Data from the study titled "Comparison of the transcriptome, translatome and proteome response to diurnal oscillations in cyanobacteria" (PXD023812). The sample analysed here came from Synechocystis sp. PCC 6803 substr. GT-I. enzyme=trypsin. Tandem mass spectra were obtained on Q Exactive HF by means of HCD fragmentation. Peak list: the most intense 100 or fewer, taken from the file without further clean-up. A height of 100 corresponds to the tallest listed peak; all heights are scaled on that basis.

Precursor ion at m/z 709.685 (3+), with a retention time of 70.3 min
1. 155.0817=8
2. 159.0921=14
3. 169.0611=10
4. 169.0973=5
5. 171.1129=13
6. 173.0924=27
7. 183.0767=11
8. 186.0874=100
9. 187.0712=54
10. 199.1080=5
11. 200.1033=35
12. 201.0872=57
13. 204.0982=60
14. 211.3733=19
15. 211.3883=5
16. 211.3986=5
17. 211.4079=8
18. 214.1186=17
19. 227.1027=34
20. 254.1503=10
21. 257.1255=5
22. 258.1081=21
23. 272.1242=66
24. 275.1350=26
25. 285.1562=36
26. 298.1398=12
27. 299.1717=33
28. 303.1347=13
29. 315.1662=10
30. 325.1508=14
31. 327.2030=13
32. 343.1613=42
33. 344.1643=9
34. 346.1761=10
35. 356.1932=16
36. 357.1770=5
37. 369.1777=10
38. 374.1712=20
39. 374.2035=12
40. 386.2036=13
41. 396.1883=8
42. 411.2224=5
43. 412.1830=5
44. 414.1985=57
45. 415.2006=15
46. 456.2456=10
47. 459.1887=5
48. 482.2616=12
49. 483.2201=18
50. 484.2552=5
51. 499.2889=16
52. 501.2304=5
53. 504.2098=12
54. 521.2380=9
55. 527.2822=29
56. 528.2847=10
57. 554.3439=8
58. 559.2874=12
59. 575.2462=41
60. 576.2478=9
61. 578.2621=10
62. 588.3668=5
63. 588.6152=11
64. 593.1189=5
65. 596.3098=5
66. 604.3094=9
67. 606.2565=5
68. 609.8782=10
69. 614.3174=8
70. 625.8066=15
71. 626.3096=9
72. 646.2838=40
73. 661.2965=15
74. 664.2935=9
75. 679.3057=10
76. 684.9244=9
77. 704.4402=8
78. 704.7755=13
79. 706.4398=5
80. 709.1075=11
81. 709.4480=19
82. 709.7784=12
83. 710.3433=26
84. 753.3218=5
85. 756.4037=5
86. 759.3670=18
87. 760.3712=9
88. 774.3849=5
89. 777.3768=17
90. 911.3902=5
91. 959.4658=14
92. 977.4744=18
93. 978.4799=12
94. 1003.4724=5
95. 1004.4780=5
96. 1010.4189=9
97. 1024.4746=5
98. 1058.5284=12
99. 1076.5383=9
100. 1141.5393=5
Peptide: AEAAAISYPEFFGTLGQVAQG, probability 99%
Modifications: none
Formula: C97H143N23O31
Theoretical neutral mass: 2126.0320 Da
Share of listed intensity explained: 57%
Bonds covered: 12 of 20
From protein: 3-phosphoshikimate 1-carboxyvinyltransferase (aroA, Q59975)
Measured neutral mass: 2126.033 Da
Residues the ladder does not order: A1-E2, P9-E10, F11-L15, G16-Q17, Q20-G21
Assigned peaks: 204.0982 = y2, 275.1350 = y3, 374.2035 = y4, 559.2874 = y6, 201.0872 = b2, 272.1242 = b3, 343.1613 = b4, 414.1985 = b5, 527.2822 = b6, 614.3174 = b7, 777.3768 = b8, 1003.4724 = b10, 186.0874 = y2-18, 187.0712 = y2-17, 257.1255 = y3-18, 258.1081 = y3-17, 356.1932 = y4-18, 357.1770 = y4-17, 183.0767 = b2-18, 325.1508 = b4-18, 396.1883 = b5-18, 596.3098 = b7-18, 759.3670 = b8-18, 173.0924 = a2, 315.1662 = a4, 386.2036 = a5, 499.2889 = a6, 214.1186 = AAA internal, 285.1562 = GQV internal, 299.1717 = LGQ internal, 327.2030 = AAAI internal, 374.1712 = PEF internal, 521.2380 = PEFF internal, 578.2621 = PEFFG internal, 679.3057 = PEFFGT internal, 344.1643 = b4+i, 415.2006 = b5+i, 528.2847 = b6+i, 760.3712 = b8-18+i, 1004.4780 = b10+i